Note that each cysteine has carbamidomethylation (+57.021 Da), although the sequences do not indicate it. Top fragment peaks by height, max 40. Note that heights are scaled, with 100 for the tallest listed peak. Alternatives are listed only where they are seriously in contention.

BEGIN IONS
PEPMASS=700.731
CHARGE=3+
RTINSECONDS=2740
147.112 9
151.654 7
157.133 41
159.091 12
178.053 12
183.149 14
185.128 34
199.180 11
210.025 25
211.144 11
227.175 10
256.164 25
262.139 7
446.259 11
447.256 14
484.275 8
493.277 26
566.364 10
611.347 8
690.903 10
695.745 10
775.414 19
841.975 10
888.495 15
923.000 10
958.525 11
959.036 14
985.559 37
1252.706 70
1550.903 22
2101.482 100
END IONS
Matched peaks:
y_1	147.112
y_2	262.139
y_4	446.259
y_7	775.414
y_8	888.495
y_9	985.559
y_9++	493.277
y_12	1252.706
y_13++	690.903
y_15	1550.903
y_17++	923.000
y_18++	958.525
b_2	185.128
b_3	256.164
y_9-H2O++	484.275
a_2	157.133
int(IP-CO)	183.149
int(IP)	211.144
Putative peptide: ALAYMGLKPGIPLTEVAIDK
How sure: 0.99
Modified residues: none; Calculated mass: 2099.1700 Da; Bonds covered: 11 of 19; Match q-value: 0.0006

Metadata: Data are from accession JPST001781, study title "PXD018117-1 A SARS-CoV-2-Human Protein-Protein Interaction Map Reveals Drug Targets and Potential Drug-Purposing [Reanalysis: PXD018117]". Digestion enzyme: trypsin. Instrument for these spectra: Q Exactive Plus.